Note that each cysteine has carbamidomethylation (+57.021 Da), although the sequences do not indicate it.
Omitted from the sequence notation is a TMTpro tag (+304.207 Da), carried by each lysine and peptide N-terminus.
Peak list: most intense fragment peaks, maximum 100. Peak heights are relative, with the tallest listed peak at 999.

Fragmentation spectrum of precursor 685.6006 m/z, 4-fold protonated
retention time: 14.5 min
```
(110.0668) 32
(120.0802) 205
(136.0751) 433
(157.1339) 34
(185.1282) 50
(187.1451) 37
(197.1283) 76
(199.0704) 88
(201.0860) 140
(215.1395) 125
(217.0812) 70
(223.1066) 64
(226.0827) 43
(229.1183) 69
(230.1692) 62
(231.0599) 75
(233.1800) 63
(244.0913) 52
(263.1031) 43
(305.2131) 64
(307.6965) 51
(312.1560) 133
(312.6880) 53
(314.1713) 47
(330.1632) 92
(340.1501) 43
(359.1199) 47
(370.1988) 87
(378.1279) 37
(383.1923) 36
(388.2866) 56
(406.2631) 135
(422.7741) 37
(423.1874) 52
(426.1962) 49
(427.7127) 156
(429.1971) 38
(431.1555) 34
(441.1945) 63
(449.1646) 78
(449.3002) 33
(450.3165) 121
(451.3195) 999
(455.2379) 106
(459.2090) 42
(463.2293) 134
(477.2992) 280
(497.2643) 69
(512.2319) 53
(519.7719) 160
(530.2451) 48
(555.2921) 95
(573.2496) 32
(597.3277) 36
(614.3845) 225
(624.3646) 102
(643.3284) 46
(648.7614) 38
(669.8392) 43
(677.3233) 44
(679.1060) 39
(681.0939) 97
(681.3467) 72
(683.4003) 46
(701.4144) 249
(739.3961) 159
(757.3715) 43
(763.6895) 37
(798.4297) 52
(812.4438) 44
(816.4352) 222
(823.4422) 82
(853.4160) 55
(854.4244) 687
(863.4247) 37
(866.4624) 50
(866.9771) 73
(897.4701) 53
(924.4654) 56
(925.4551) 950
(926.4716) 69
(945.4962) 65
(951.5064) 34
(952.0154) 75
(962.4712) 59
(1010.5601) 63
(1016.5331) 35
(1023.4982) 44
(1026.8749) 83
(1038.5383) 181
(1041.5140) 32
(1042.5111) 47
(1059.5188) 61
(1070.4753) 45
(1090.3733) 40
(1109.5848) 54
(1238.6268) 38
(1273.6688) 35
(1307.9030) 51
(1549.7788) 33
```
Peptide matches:
1. TAFDDAIAELDTLNEDSYK [0.99]
PTMs: only the fixed ones; Calculated mass: 2738.3784 Da; Error: -1.8 ppm; Share of listed intensity explained: 68%; Cleavages seen: 16 of 18; Residues whose order the peaks leave open: L10-D11, T12-L13
Fragment ions:
120.0802  immonium F
136.0751  immonium Y
157.1339  int. AI-CO
185.1282  int. AI
187.1451  int. TL-CO
197.1283  int. TL-H2O
199.0704  int. DT-H2O
201.0860  int. AE
215.1395  int. TL
217.0812  int. DT
226.0827  int. NE-H2O
229.1183  int. LD
231.0599  int. DD
244.0913  int. NE
263.1031  int. FD
305.2131  intact tag
307.6965  y2^2
314.1713  int. IAE
359.1199  int. NED
378.1279  int. FDD
406.2631  b1
429.1971  int. AELD
449.1646  int. AFDD
449.3002  a2
451.3195  y1
459.2090  int. ELDT
477.2992  b2
614.3845  y2
624.3646  b3
681.0939  p-H2O^4
681.3467  p-NH3^4
683.4003  y3-H2O
701.4144  y3
739.3961  b4
798.4297  y4-H2O
816.4352  y4
854.4244  b5
897.4701  a6
925.4551  b6
945.4962  y5
1038.5383  b7
1041.5140  y6-H2O
1042.5111  y6-NH3
1059.5188  y6
1109.5848  b8
1238.6268  b9
1273.6688  y8
1549.7788  b12-H2O

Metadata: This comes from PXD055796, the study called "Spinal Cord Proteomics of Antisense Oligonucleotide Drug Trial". Sampled organism(s): Homo sapiens. Conditions of this sample: run type: fraction series; material: spinal cord tissue; extract: high-pH reversed-phase peptide fraction; fraction: 56. The digest was prepared with trypsin. Instrument used: Orbitrap Astral. Fragmentation used: HCD.